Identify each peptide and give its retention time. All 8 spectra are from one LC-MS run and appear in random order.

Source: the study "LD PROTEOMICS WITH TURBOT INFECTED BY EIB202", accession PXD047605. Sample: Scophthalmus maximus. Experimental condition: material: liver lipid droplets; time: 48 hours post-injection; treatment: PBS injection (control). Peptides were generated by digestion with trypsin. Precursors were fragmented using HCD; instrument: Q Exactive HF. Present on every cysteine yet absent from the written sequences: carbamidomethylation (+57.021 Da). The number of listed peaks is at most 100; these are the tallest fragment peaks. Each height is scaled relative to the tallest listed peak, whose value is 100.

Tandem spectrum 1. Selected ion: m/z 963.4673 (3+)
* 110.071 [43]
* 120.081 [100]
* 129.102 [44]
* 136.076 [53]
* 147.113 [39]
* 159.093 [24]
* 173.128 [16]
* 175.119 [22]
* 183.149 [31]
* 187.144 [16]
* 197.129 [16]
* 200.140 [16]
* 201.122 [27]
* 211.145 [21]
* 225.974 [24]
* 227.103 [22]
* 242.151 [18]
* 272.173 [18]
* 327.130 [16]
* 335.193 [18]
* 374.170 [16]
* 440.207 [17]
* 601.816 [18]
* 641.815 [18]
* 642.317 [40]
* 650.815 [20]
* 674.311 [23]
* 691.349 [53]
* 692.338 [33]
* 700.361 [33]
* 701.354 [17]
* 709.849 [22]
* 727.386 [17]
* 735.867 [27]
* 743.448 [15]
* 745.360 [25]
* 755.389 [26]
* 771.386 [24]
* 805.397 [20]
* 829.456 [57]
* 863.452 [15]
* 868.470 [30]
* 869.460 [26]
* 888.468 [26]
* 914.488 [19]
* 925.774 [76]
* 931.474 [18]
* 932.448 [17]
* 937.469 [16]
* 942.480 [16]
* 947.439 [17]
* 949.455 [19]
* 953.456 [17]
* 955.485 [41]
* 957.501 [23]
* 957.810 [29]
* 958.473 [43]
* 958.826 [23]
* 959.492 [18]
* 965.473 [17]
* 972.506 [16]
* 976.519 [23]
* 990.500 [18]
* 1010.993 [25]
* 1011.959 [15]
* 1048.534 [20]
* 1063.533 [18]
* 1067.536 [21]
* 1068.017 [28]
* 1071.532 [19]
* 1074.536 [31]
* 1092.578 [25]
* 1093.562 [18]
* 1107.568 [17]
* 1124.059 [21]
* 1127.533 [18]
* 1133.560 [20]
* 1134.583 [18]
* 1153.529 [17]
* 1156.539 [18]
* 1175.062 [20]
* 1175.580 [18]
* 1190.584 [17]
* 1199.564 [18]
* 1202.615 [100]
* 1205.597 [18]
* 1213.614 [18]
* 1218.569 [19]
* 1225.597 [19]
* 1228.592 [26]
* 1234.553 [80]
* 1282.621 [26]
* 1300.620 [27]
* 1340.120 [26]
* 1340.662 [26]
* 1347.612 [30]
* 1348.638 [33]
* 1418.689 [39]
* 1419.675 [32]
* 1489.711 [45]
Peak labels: {"147.113": "y1 +K", "335.193": "y3 +TS", "700.361": "y6 +HEV", "914.488": "y8 +TL", "1074.536": "y9 +C", "1234.553": "y10 +C", "674.311": "y11++ +I", "1418.689": "y12 +A", "709.849": "y12++", "1489.711": "y13 +A", "745.360": "y13++", "1124.059": "y20++", "1282.621": "y23++ +DTT", "925.774": "y26+++ +PGG", "211.145": "b2 +LP", "440.207": "b5 +GGD", "642.317": "b7 +TT", "755.389": "b8 +L", "868.470": "b9 +L", "1199.564": "b12 +SDE", "1300.620": "b13 +T", "129.102": "y1-H2O", "159.093": "y3-H2O++", "183.149": "a2", "957.810": "precursor-NH3+++", "242.151": "int. VAA", "327.130": "int. PGGD", "110.071": "imm H"}
ID: LPGGDTTLLSDETVAAICCTLHEVTSK
P(correct): 0.90
RT: 81.3 min

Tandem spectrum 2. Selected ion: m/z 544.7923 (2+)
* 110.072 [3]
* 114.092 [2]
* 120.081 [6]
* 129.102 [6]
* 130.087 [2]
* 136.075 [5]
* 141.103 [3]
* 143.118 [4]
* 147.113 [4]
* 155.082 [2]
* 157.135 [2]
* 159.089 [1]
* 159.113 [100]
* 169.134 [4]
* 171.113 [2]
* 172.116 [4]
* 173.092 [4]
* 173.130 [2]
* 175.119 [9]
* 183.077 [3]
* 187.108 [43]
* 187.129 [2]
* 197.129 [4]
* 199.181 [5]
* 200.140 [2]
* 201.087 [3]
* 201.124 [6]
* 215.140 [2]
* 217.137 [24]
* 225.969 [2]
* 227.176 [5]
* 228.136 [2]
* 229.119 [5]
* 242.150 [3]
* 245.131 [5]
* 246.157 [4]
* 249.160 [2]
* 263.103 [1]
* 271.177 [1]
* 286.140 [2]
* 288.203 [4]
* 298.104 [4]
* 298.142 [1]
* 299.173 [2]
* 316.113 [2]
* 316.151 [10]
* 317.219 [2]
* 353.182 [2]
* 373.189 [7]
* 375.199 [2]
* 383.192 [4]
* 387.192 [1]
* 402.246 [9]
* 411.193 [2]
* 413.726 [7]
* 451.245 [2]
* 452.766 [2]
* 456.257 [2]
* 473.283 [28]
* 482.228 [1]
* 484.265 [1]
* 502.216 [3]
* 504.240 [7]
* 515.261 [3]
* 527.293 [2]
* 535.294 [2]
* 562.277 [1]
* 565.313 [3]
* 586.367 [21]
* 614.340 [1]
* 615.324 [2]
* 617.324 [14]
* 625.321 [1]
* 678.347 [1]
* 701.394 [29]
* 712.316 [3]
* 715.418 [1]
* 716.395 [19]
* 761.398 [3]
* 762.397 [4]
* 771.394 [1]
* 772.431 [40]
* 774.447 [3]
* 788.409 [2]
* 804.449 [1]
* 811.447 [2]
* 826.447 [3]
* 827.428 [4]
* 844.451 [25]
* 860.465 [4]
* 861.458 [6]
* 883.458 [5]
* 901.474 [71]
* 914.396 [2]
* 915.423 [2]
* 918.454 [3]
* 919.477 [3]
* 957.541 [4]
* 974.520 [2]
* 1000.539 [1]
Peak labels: {"175.119": "y1 +R", "246.157": "y2 +A", "375.199": "y3 +E", "504.240": "y4 +E", "617.324": "y5 +I", "716.395": "y6 +V", "844.451": "y7 +Q", "957.541": "y8 +L", "245.131": "b2 +ML", "373.189": "b3 +Q", "826.447": "y7-H2O", "827.428": "y7-NH3", "413.726": "y7-H2O++", "217.137": "a2"}
ID: MLQVIEEAR
P(correct): 0.99
RT: 29.3 min

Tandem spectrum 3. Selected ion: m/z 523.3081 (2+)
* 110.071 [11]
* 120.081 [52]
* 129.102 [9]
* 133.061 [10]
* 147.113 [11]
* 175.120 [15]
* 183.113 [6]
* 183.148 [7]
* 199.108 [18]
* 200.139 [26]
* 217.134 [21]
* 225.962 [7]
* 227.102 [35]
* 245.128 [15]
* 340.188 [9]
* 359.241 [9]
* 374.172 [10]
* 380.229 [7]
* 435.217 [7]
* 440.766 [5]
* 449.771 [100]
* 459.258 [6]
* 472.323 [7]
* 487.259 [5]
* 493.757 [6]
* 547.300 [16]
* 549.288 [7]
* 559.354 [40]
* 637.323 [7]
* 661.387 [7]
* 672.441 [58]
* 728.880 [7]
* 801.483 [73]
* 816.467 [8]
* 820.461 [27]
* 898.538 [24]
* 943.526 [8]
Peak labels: {"175.120": "y1 +R", "359.241": "y3 +AL", "472.323": "y4 +L", "559.354": "y5 +S", "672.441": "y6 +L", "801.483": "y7 +E", "898.538": "y8 +P", "449.771": "y8++", "245.128": "b2 +FP", "374.172": "b3 +E", "487.259": "b4 +L", "440.766": "y8-H2O++", "217.134": "a2", "459.258": "a4", "199.108": "int. PE-CO", "227.102": "int. PE", "340.188": "int. PEL", "120.081": "imm F"}
ID: FPELSLALR
P(correct): 0.99
RT: 59.1 min

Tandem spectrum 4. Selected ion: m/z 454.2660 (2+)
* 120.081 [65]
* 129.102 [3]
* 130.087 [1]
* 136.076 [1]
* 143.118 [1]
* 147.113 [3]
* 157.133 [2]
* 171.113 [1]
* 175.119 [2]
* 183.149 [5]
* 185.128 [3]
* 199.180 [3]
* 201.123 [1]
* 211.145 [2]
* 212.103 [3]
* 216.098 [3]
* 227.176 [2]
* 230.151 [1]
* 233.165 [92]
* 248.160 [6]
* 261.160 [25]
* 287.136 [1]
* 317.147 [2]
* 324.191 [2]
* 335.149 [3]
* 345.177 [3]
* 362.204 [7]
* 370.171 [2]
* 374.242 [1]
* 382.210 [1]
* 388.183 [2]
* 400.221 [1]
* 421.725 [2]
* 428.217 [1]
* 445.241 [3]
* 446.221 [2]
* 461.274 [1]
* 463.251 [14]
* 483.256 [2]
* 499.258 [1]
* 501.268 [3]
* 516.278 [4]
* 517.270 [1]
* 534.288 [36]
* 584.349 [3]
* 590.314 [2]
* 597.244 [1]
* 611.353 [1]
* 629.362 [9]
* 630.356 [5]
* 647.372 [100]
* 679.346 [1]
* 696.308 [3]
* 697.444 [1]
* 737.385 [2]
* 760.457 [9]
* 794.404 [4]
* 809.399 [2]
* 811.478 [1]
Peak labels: {"147.113": "y1 +K", "248.160": "y2 +T", "362.204": "y3 +N", "463.251": "y4 +T", "534.288": "y5 +A", "647.372": "y6 +I", "324.191": "y6++", "760.457": "y7 +I", "261.160": "b2 +FI", "374.242": "b3 +I", "129.102": "y1-H2O", "130.087": "y1-NH3", "230.151": "y2-H2O", "345.177": "y3-NH3", "445.241": "y4-H2O", "446.221": "y4-NH3", "516.278": "y5-H2O", "629.362": "y6-H2O", "233.165": "a2", "157.133": "int. IA-CO", "185.128": "int. IA", "199.180": "int. II-CO", "216.098": "int. TN", "227.176": "int. II", "287.136": "int. ATN", "317.147": "int. TNT", "388.183": "int. ATNT", "400.221": "int. IATN", "120.081": "imm F"}
ID: FIIATNTK
P(correct): 0.99
RT: 22.4 min

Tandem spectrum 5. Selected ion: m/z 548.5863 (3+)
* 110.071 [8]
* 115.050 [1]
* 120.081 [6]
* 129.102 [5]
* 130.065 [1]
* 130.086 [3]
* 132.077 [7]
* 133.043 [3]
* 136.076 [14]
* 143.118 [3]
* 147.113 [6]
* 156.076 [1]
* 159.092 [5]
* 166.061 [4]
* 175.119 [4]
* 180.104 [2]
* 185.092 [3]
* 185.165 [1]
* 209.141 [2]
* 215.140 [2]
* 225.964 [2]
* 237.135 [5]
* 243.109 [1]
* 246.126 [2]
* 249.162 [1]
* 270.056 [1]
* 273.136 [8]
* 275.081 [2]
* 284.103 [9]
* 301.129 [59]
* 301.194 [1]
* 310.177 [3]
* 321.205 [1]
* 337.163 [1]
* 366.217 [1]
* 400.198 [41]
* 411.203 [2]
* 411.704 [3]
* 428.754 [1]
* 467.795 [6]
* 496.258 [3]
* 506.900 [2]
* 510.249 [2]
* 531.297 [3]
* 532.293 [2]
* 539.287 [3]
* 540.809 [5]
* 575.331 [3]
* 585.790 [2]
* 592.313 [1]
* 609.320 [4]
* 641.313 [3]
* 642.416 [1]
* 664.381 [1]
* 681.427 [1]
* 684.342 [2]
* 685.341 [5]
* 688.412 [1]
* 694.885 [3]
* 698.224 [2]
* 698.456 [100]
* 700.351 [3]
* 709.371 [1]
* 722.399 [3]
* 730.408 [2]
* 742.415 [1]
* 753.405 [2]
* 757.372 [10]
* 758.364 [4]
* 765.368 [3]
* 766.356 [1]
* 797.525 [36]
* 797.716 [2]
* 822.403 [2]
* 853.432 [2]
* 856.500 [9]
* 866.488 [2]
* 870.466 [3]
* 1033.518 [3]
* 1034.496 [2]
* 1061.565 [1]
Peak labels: {"147.113": "y1 +K", "310.177": "y2 +Y", "496.258": "y3 +W", "700.351": "y5 +GF", "757.372": "y6 +G", "870.466": "y7 +L", "1033.518": "y8 +Y", "585.790": "y9++ +H", "685.341": "y11++ +AQ", "765.368": "y12++ +C", "275.081": "b2 +NC", "129.102": "y1-H2O", "130.086": "y1-NH3", "853.432": "y7-NH3", "641.313": "y10-NH3++", "110.071": "imm H", "120.081": "imm F", "133.043": "imm C(cam)", "136.076": "imm Y", "159.092": "imm W"}
ID: NCAQHYLGGFWYK
P(correct): 0.99
RT: 38.2 min

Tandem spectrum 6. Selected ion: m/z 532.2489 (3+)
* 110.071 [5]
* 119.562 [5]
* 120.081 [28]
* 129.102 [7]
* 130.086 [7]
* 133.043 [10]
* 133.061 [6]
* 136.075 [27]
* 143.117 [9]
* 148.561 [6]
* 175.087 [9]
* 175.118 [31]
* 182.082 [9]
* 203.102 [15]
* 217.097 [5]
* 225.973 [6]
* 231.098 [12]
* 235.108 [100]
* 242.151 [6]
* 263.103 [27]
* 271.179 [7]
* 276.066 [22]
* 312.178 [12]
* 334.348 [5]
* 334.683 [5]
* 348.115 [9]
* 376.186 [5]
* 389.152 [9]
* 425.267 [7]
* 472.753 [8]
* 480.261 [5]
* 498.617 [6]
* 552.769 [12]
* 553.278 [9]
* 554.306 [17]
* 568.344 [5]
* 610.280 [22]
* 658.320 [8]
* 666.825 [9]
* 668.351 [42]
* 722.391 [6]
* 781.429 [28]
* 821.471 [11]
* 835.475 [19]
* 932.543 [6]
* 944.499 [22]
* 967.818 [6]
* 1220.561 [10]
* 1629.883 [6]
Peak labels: {"175.118": "y1 +R", "312.178": "y2 +H", "425.267": "y3 +I", "554.306": "y4 +E", "668.351": "y5 +N", "334.683": "y5++", "781.429": "y6 +L", "944.499": "y7 +Y", "472.753": "y7++", "552.769": "y8++ +C", "610.280": "y9++ +D", "666.825": "y10++ +I", "263.103": "b2 +DF", "376.186": "b3 +I", "658.320": "y10-NH3++", "235.108": "a2", "276.066": "int. DC", "389.152": "int. IDC", "110.071": "imm H", "120.081": "imm F", "133.043": "imm C(cam)", "136.075": "imm Y"}
ID: DFIDCYLNEIHR
P(correct): 0.99
RT: 57.2 min

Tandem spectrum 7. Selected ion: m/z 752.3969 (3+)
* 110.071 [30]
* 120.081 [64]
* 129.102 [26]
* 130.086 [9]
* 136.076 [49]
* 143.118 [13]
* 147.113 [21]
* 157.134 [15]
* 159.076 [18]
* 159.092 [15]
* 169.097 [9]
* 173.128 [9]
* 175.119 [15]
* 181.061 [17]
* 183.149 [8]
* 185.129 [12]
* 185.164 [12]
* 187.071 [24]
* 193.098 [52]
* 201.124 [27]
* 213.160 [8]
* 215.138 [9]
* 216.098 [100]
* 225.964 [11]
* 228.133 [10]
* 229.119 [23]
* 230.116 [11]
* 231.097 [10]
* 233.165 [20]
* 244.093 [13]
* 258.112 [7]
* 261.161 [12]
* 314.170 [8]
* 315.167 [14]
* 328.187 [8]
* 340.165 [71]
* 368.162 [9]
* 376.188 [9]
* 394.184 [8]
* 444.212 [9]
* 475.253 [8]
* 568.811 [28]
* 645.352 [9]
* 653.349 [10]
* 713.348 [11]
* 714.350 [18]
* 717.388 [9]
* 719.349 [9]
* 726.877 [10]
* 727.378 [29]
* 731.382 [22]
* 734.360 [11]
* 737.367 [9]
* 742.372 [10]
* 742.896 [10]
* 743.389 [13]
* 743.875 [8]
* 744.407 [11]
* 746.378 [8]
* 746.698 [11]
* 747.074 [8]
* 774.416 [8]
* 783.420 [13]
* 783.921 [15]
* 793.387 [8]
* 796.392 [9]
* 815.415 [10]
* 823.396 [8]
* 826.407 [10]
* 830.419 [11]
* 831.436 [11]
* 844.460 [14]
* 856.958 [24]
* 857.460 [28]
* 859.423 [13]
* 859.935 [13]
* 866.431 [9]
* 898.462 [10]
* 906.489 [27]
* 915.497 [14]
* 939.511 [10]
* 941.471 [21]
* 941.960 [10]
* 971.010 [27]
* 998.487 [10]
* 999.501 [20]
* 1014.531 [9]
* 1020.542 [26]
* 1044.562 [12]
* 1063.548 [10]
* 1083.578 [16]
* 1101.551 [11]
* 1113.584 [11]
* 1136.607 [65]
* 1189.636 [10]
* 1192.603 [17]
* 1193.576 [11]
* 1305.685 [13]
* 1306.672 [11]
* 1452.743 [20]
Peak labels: {"147.113": "y1 +K", "1063.548": "y9", "1305.685": "y11 +LE", "653.349": "y11++", "1452.743": "y12 +F", "726.877": "y12++", "783.420": "y13++ +I", "856.958": "y14++ +F", "906.489": "y15++ +V", "971.010": "y16++ +E", "1020.542": "y17++ +V", "216.098": "b2 +SQ", "315.167": "b3 +V", "444.212": "b4 +E", "998.487": "b17++", "129.102": "y1-H2O", "130.086": "y1-NH3", "774.416": "y13-H2O++", "328.187": "int. VEV", "376.188": "int. EVF", "475.253": "int. VEVF", "110.071": "imm H", "120.081": "imm F", "783.921": "y13++ isotope", "857.460": "y14++ isotope"}
ID: SQVEVFIFLEDDHSLVHLK
P(correct): 0.99
RT: 71.3 min

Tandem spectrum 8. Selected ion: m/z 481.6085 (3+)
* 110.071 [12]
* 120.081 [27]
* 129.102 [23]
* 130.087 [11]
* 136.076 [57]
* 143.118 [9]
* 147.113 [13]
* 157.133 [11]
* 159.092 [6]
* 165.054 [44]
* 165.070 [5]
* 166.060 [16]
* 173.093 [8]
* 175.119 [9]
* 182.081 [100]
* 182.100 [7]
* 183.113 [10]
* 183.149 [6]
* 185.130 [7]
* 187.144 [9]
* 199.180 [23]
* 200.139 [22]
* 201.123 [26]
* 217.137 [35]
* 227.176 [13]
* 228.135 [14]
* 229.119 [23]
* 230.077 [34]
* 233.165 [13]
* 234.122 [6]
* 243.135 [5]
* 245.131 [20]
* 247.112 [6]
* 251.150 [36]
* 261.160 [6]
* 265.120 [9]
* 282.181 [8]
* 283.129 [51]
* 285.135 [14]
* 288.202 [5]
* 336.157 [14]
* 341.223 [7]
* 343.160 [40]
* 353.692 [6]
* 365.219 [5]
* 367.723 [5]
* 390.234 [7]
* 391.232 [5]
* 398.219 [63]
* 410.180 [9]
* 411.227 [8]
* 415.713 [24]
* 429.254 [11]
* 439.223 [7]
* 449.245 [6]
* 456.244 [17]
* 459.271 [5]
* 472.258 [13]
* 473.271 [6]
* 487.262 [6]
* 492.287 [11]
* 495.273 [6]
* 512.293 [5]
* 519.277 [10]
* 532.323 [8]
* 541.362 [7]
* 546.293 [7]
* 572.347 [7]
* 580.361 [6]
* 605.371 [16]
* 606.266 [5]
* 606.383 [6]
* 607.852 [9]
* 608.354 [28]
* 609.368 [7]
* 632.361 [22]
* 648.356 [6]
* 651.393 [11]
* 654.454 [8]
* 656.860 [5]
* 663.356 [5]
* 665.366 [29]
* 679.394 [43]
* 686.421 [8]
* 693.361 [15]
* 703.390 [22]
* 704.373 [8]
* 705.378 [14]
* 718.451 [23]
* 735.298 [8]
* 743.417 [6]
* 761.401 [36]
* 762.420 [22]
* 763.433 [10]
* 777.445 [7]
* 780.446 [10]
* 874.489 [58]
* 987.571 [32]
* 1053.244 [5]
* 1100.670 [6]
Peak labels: {"147.113": "y1 +K", "390.234": "y3 +KD", "519.277": "y4 +E", "632.361": "y5 +L", "761.401": "y6 +E", "874.489": "y7 +L", "987.571": "y8 +I", "607.852": "y10++ +NL", "665.366": "y11++ +D", "229.119": "b2 +ID", "343.160": "b3 +N", "456.244": "b4 +L", "129.102": "y1-H2O", "130.087": "y1-NH3", "439.223": "b4-NH3", "201.123": "a2"}
ID: IDNLILELEKDK
P(correct): 0.99
RT: 50.5 min